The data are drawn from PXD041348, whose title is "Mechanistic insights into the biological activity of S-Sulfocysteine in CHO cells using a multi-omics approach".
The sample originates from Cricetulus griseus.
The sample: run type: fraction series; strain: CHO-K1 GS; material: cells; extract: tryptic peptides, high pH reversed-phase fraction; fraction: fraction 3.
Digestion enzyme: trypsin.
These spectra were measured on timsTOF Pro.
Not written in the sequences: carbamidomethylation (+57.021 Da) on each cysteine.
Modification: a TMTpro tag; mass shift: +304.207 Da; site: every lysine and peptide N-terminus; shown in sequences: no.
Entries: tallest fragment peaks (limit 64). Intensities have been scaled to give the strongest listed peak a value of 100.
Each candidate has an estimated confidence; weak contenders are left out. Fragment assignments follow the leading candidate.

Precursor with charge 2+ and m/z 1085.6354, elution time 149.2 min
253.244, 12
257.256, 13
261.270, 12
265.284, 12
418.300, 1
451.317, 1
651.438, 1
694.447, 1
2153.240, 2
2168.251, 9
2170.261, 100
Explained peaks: y1 (451.317), y3 (651.438), b1 (418.300), b3 (694.447), p (2170.261)
ID: IYIGDDNPLTLTVK (confidence 90%)
Calculated mass: 2169.2542 Da
Precursor mass error: +0.9 ppm
Matched intensity: 63%
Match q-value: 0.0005
Precursor neutral mass: 2169.256 Da